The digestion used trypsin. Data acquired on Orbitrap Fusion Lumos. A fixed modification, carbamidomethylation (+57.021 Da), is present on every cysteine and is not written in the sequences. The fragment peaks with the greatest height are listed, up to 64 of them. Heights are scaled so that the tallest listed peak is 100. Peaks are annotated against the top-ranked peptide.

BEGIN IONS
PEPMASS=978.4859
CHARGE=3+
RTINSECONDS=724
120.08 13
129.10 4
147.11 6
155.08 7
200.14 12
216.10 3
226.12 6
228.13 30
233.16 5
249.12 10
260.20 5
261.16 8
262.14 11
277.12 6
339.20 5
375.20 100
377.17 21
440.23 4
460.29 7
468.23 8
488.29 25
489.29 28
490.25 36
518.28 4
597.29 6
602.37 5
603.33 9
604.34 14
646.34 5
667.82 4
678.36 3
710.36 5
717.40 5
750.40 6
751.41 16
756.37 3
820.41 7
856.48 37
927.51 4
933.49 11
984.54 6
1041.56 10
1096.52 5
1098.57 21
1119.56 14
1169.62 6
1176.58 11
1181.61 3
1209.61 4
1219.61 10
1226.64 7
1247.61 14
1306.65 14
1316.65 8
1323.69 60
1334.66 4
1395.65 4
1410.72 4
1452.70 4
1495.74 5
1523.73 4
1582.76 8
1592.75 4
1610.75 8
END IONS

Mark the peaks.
{"147.11": "y1", "260.20": "y2", "518.28": "y4", "646.34": "y5", "856.48": "y7", "927.51": "y8", "984.54": "y9", "1041.56": "y10", "1098.57": "y11", "1169.62": "y12", "1226.64": "y13", "1323.69": "y14", "1410.72": "y15", "277.12": "b2", "756.37": "b6", "1096.52": "b9", "1209.61": "b10", "1395.65": "b12", "1452.70": "b13", "1523.73": "b14", "1610.75": "b15", "129.10": "y1-H2O", "1306.65": "y14-NH3", "1592.75": "b15-H2O", "249.12": "a2", "1181.61": "a10", "1495.74": "a14", "1582.76": "a15", "216.10": "internal-GAS", "226.12": "internal-PGA", "339.20": "internal-PLQ", "440.23": "internal-REPG", "597.29": "internal-PLQEE", "120.08": "immonium F"}

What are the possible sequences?
FEPPREPGWLGEGASPGAGGGAPLQEELK
Estimated confidence: very strong
Runners-up: none in contention

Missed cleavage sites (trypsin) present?
missed=1; after R5.

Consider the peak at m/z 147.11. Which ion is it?
The peak at m/z 147.11 comes from y1, that is, the last residue (K), charge 1+.

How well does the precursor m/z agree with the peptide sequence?
Computed m/z 978.4858, giving +0.1 ppm error.